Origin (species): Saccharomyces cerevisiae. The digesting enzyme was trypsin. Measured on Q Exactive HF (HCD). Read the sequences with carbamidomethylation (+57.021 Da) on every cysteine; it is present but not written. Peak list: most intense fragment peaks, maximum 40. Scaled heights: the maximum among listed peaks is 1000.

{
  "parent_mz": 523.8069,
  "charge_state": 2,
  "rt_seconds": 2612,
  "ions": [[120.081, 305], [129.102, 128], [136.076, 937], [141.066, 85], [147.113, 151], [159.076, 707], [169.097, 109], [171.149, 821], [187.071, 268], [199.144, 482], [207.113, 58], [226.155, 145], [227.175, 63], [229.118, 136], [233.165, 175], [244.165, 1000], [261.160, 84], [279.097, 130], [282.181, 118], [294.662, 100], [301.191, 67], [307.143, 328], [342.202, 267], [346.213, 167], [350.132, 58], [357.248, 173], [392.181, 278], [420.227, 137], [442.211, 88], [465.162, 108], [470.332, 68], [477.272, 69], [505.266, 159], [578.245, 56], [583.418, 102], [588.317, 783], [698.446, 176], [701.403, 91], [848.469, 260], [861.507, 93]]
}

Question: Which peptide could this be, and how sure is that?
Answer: VVFLPALCK [confident, 99%]

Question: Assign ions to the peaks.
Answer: 147.113: y1 | 307.143: y2 | 420.227: y3 | 588.317: y5 | 294.662: y5++ | 701.403: y6 | 848.469: y7 | 199.144: b2 | 346.213: b3 | 129.102: y1-H2O | 171.149: a2 | 282.181: int LPA | 442.211: int PALC | 120.081: imm(F)

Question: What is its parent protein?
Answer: Large ribosomal subunit protein eL8A (RPL8A, P17076), residues 163 to 171; number of other genes with the same peptide: 1.

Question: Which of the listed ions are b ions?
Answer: b2 and b3.

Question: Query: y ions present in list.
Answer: y1, y2, y3, y5, y6 and y7.